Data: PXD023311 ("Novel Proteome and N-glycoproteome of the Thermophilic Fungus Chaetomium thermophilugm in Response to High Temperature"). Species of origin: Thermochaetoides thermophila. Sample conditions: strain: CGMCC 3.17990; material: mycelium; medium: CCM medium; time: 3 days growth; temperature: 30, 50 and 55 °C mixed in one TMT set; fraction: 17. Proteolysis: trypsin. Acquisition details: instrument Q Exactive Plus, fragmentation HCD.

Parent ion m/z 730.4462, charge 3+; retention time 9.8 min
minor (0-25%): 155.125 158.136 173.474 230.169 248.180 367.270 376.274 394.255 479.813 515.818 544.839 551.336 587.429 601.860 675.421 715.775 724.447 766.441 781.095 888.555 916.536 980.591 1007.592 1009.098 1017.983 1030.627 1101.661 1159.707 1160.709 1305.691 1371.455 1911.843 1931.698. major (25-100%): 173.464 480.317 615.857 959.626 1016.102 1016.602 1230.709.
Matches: {"[+229.1629]-K[+229.1629]AETAAAEPEK[+229.1629]K[+229.1629]": 0.99}
Elemental formula: C86[13C]16H173N19[15N]4O28; Monoisotopic mass: 2188.3239 Da; Precursor mass error: -3.2 ppm; Cleavages seen: 9 of 11; Taxon: Chaetomium thermophilum; Neutral mass: 2188.317 Da
Assignments: 376.274 (y1), 367.270 (y2²⁺), 959.626 (y4), 480.317 (y4²⁺), 544.839 (y5²⁺), 1159.707 (y6), 766.441 (y10²⁺), 587.429 (b1), 394.255 (b3²⁺), 888.555 (b4), 1030.627 (b6), 515.818 (b6²⁺), 1101.661 (b7), 551.336 (b7²⁺), 1230.709 (b8), 615.857 (b8²⁺), 724.447 (precursor-H2O³⁺), 230.169 (tag ion), 1160.709 (y6 isotope)